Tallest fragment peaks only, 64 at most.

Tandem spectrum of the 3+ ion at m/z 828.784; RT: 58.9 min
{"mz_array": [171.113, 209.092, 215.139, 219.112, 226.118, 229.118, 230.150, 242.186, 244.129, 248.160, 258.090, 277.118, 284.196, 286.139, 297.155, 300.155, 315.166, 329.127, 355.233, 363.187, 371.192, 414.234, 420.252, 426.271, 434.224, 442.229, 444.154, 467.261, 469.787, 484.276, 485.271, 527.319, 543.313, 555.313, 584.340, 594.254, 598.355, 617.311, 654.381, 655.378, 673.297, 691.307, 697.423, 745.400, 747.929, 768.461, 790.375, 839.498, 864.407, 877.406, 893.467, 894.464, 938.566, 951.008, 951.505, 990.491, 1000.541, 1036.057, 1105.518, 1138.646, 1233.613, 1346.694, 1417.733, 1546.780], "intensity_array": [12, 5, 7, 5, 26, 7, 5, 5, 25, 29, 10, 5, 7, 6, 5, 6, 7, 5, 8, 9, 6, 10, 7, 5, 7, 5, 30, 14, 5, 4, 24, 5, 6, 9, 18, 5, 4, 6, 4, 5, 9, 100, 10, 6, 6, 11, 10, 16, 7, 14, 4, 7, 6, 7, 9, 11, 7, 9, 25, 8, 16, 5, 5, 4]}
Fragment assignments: 248.160 y2 | 363.187 y3 | 434.224 y4 | 594.254 y5 | 691.307 y6 | 790.375 y7 | 877.406 y8 | 990.491 y9 | 1105.518 y10 | 1233.613 y11 | 617.311 y11++ | 1346.694 y12 | 1417.733 y13 | 1546.780 y14 | 894.464 y17++ | 951.008 y18++ | 1000.541 y19++ | 1036.057 y20++ | 171.113 b2 | 286.139 b3 | 414.234 b4 | 485.271 b5 | 584.340 b6 | 697.423 b7 | 768.461 b8 | 839.498 b9 | 420.252 b9++ | 938.566 b10 | 469.787 b10++ | 1138.646 b12 | 747.929 b15++ | 230.150 y2-H2O | 673.297 y6-H2O | 467.261 b5-H2O | 229.118 internal-ID | 242.186 internal-LK | 244.129 internal-DK | 258.090 internal-PC[Carbamidomethyl] | 284.196 internal-AVI | 300.155 internal-AVE | 315.166 internal-DKA | 329.127 internal-PC[Carbamidomethyl]A | 355.233 internal-AVIA | 371.192 internal-AAVE | 444.154 internal-PC[Carbamidomethyl]AD | 951.505 y18++ isotope
Best match: GIDKAVIAAVEALKDLSVPC[Carbamidomethyl]ADTK (secure, 99%)
Mods: carbamidomethylation on C20
Intensity explained: 83%
Organism: Aliivibrio salmonicida
Neutral mass: 2483.330 Da
Order not shown by the fragments: G1-I2, T23-K24

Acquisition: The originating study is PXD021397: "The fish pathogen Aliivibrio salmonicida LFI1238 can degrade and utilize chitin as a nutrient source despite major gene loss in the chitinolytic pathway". Taxon: Aliivibrio salmonicida LFI1238. Conditions of this sample: strain: LFI1238; medium: minimal medium with 1% beta-chitin as sole carbon source; time: mid-exponential phase. Enzyme used for proteolysis: trypsin. For these measurements the instrument was Q Exactive and fragmentation was done by HCD.